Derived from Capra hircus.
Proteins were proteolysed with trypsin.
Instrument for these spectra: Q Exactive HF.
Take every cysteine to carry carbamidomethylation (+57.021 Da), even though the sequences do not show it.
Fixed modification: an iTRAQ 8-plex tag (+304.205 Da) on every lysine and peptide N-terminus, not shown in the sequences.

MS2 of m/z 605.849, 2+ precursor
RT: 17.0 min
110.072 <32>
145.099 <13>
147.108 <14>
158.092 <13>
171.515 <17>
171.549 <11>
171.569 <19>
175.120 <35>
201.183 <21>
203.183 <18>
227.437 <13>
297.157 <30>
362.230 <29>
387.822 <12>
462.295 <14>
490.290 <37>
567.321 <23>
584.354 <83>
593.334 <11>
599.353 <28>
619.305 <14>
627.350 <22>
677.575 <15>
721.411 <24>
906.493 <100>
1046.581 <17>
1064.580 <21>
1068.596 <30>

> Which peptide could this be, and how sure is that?
GQHPAQLR (confidence 0.90)

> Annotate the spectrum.
175.120 -> y1+, 584.354 -> y5+, 721.411 -> y6+, 362.230 -> b1+, 490.290 -> b2+, 627.350 -> b3+, 158.092 -> y1-NH3+, 567.321 -> y5-NH3+, 462.295 -> a2+, 599.353 -> a3+, 297.157 -> int PAQ, 110.072 -> H immonium